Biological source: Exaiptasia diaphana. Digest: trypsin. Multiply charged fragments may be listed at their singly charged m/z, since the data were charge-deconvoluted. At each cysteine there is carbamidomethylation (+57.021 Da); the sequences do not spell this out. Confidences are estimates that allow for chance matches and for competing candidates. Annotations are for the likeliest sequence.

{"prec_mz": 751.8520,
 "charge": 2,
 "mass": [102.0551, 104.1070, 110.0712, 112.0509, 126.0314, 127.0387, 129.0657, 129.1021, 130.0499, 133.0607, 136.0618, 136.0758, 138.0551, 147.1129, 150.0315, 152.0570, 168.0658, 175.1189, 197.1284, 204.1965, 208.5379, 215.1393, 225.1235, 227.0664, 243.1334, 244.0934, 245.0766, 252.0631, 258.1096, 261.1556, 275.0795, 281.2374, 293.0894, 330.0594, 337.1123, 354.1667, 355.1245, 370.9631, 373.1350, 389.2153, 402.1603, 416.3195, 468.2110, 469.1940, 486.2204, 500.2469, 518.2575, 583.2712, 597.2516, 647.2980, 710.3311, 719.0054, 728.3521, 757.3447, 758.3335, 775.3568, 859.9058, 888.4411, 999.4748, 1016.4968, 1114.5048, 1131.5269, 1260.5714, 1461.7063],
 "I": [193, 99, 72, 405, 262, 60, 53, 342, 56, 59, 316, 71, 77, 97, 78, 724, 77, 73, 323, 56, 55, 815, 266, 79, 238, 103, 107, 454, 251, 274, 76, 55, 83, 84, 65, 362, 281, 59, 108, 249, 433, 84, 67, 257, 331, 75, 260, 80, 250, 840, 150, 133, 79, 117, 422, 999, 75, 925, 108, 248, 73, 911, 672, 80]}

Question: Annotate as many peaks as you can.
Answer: 147.1129: y1; 261.1556: y2; 389.2153: y3; 518.2575: y4; 647.2980: y5; 775.3568: y6; 888.4411: y7; 1016.4968: y8; 1131.5269: y9; 1260.5714: y10; 243.1334: b2; 728.3521: b6; 129.1021: y1-H2O; 500.2469: y4-H2O; 757.3447: y6-H2O; 758.3335: y6-NH3; 999.4748: y8-NH3; 225.1235: b2-H2O; 354.1667: b3-H2O; 469.1940: b4-H2O; 597.2516: b5-H2O; 710.3311: b6-H2O; 102.0551: a1; 215.1393: a2; 227.0664: internal ED-H2O; 244.0934: internal DQ; 245.0766: internal ED; 258.1096: internal QE; 355.1245: internal EDQ-H2O; 373.1350: internal EDQ; 486.2204: internal LEDQ

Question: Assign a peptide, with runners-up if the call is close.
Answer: ELEDQLQEEQNK (confidence 99%)